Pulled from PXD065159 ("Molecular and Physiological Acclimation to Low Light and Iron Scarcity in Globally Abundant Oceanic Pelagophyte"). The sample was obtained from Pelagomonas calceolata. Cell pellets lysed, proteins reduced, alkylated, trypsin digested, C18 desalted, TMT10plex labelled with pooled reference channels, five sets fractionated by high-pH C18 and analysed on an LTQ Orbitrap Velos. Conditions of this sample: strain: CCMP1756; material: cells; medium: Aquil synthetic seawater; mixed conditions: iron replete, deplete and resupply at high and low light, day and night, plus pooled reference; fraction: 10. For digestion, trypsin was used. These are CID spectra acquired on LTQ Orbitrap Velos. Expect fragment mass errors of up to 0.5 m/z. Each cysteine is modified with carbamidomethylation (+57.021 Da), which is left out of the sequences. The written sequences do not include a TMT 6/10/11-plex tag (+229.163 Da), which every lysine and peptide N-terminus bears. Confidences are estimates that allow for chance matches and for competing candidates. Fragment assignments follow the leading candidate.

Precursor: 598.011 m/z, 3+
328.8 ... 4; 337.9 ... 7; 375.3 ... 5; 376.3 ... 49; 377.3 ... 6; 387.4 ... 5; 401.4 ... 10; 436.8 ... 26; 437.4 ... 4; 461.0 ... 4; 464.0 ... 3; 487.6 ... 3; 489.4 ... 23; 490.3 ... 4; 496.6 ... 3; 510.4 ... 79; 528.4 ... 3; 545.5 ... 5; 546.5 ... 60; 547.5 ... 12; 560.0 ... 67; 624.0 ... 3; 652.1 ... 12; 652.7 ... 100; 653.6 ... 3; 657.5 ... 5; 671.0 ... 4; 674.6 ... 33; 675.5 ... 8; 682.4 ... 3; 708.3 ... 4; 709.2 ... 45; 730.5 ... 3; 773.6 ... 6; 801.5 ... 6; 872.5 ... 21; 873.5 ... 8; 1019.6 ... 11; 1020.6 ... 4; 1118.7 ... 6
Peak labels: {"y(4)(2+)": 337.9, "y(1)": 376.3, "y(1) M+1": 377.3, "y(5)(2+)": 387.4, "b(6)(2+)": 401.4, "b(7)(2+)": 436.8, "y(6)(2+)": 461.0, "y(2)": 489.4, "y(2) M+1": 490.3, "y(7)(2+)": 496.6, "b(8)(2+)": 510.4, "y(3)-H2O": 528.4, "y(3)": 546.5, "y(3) M+1": 547.5, "b(9)(2+)": 560.0, "b(10)(2+)": 624.0, "b(11)(2+)": 652.7, "y(4)-NH3": 657.5, "y(4)": 674.6, "y(4) M+1": 675.5, "b(12)(2+)": 709.2, "b(5)": 730.5, "y(5)": 773.6, "b(6)": 801.5, "b(7)": 872.5, "b(7) M+1": 873.5, "b(8)": 1019.6, "b(8) M+1": 1020.6, "b(9)": 1118.7}
Suggested sequence: DAAGWAAFVQGLK
Certainty: secure
Alternatives: -
Mods: only the fixed ones
Chemical formula: C78[13C]8H132N18[15N]2O21
Calculated monoisotopic mass: 1791.0085 Da
Backbone bonds with an ion: 8 of 12
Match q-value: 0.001
Protein's organism: Pelagomonas calceolata
Precursor neutral mass: 1791.011 Da
Order not fixed by the main ion series: D1-W5